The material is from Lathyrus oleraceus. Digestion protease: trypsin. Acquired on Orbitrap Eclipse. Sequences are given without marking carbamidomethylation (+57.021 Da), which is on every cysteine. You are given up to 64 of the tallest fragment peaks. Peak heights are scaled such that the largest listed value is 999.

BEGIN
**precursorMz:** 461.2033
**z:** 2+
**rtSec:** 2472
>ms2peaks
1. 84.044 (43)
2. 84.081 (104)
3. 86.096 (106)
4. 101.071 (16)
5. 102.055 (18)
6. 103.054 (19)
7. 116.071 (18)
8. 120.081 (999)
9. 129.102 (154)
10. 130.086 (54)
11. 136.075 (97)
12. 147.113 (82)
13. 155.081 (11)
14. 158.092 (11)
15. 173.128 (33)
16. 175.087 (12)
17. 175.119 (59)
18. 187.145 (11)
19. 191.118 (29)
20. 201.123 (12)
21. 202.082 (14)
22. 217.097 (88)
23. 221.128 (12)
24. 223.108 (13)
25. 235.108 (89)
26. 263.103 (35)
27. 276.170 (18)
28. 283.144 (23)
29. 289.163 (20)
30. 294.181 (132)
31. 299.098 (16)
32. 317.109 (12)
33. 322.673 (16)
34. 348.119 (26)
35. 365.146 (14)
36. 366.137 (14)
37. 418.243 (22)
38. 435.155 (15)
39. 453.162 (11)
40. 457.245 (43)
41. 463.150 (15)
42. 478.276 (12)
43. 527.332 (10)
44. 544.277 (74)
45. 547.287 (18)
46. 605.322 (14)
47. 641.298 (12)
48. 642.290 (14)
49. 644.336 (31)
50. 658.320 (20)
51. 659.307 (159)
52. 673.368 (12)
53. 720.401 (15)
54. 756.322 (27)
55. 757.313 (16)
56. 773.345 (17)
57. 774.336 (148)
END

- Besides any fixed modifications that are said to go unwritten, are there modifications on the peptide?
  Yes. The peptide carries the following: deamidation on N3.

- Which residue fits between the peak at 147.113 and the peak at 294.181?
  Spacing 147.068 -> phenylalanine (F), residue mass 147.068.

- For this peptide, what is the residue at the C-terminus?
  K, lysine.

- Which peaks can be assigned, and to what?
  {"immonium K-NH3": 84.081, "immonium F": 120.081, "y1-H2O": 129.102, "y1-NH3": 130.086, "immonium Y": 136.075, "y1": 147.113, "a2": 235.108, "b2": 263.103, "y2-H2O": 276.170, "y2": 294.181, "y3": 457.245, "y4": 544.277, "y5-H2O": 641.298, "y5": 659.307, "y6-H2O": 756.322, "y6": 774.336}

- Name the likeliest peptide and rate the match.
  FDN[Deamidated]SYFK (99%)

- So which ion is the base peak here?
  The annotation at m/z 120.081 is immonium F, which stands for the immonium ion of phenylalanine.